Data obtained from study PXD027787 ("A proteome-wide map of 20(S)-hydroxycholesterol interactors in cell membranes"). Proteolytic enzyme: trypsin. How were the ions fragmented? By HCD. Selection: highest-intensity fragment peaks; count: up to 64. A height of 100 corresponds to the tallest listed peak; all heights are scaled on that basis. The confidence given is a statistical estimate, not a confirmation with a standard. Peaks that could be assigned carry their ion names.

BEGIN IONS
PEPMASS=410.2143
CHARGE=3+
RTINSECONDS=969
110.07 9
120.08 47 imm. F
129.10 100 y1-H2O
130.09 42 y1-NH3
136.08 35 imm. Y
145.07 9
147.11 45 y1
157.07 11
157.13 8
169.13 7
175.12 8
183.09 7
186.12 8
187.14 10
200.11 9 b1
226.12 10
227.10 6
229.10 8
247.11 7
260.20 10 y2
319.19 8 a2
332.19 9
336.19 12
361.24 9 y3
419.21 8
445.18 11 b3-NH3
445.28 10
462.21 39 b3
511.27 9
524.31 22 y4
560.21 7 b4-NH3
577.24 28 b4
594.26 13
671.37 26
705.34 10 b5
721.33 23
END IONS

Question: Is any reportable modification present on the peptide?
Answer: Yes. Reportable: carbamylation on the N-terminus.

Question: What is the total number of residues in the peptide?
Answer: Length: 9 residues.

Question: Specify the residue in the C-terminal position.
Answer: It is lysine (K).

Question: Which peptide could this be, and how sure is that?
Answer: [+43.0058]-RFDDKYTLK
P(correct): 0.90